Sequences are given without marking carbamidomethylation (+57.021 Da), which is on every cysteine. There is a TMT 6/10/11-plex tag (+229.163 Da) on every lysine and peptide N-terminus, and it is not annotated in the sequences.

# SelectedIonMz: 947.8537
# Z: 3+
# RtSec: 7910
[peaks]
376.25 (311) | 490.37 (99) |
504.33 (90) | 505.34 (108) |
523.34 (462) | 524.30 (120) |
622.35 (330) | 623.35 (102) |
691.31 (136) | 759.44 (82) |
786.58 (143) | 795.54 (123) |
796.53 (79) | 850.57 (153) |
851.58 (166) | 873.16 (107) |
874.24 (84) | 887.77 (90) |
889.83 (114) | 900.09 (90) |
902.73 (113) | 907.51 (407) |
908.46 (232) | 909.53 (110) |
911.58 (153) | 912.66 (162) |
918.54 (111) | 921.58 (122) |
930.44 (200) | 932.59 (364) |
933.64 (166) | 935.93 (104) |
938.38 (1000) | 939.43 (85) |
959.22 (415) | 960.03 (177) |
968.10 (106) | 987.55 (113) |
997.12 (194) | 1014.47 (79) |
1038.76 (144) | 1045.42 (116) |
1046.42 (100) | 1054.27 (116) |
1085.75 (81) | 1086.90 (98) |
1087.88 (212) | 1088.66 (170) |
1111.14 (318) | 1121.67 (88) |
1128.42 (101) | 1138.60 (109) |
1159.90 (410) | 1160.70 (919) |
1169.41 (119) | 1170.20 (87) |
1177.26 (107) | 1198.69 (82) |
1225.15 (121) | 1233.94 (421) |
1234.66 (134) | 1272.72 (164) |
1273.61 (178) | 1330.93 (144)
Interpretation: SVTELN[Deamidated]GDIITN[Deamidated]TMTLGDIVFK, 0.75
Annotated peaks:
- y(2), 523.34
- b(21)²⁺, 1233.94
- b(16)-H2O²⁺, 959.22
- b(20)²⁺, 1159.90
- y(6), 907.51
- y(3), 622.35
- y(1), 376.25
- y(6) isotope, 908.46
- b(10), 1272.72
- y(5), 850.57
- b(15)²⁺, 911.58
- b(13)-H2O²⁺, 786.58
- y(9)-H2O, 1234.66
- b(13)²⁺, 795.54
- y(2) isotope, 524.30
- b(18)²⁺, 1054.27
- b(17)-H2O²⁺, 987.55
- y(2)-H2O, 505.34
- b(16)²⁺, 968.10
- y(3) isotope, 623.35
- y(8), 1121.67
- b(5), 759.44

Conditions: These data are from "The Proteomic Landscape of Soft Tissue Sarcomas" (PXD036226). The biological source of the sample is Homo sapiens. Conditions of this sample: material: formalin-fixed paraffin-embedded tumour tissue; clinical group: soft tissue sarcoma; mixed: 10 sarcoma patient samples plus pooled reference; fraction: high-pH fraction 05. Enzyme: trypsin. Tandem mass spectra were obtained on Orbitrap Fusion Lumos by means of CID fragmentation. Fragment masses are of low resolution, good to about 0.5 m/z.